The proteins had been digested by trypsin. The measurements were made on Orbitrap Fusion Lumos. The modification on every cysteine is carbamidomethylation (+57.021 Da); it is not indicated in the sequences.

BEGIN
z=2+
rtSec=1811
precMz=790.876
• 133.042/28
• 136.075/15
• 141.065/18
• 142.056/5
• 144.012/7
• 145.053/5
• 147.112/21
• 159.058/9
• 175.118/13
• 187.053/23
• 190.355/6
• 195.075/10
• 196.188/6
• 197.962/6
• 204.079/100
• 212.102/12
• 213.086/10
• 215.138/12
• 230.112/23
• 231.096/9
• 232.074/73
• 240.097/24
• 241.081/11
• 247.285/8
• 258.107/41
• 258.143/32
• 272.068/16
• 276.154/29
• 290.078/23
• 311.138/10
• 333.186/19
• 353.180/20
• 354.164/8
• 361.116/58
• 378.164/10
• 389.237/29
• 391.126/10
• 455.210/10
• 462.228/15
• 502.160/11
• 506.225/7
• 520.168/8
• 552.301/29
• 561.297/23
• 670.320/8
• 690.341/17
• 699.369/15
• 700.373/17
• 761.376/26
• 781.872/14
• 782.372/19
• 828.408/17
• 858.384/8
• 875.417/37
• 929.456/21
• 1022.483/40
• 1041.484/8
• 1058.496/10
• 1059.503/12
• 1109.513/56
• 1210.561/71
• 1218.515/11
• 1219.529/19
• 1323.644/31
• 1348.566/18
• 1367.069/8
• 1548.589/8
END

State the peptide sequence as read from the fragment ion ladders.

The precursor at m/z 790.876 with charge 2+ has a neutral mass of 1579.737 Da.

In the y series, reading runs from the C-terminus and begins at water plus a proton (19.018):
y1 175.118: +156.100 = R
y3 333.186: +158.068 = a gap that fits A + S, or G + T (order open)
y4 462.228: +129.042 = E
y5 561.297: +99.069 = V
y6 690.341: +129.044 = E
y7 761.376: +71.035 = A
y8 875.417: +114.041 = N
y9 1022.483: +147.066 = F
y10 1109.513: +87.030 = S
y11 1210.561: +101.048 = T
y12 1323.644: +113.083 = L/I
Last y ion to MH+: 257.10 = a gap that fits A + W, or C(+57.02) + P, or E + Q (order open)

So far the sequence reads {257.10}LTSFNAEVE{158.068}R, with masses in place of the unread parts. L = Leu or Ile.

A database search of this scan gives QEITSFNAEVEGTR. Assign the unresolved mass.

257.10 Da is QE, whose residues add up to 257.101.
158.068 Da is GT, whose residues add up to 158.069.
Calculated mass 1579.748 Da; observed 1579.737 Da.

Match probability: 0.99
Peak assignments: 175.118 y1, 230.112 a2, 240.097 b2-H2O, 241.081 b2-NH3, 258.107 b2, 333.186 y3, 353.180 b3-H2O, 354.164 b3-NH3, 455.210 b4-NH3, 462.228 y4, 561.297 y5, 690.341 y6, 761.376 y7, 781.872 precursor-H2O^2, 782.372 precursor-H2O^2 13C, 858.384 y8-NH3, 875.417 y8, 1022.483 y9, 1109.513 y10, 1210.561 y11, 1323.644 y12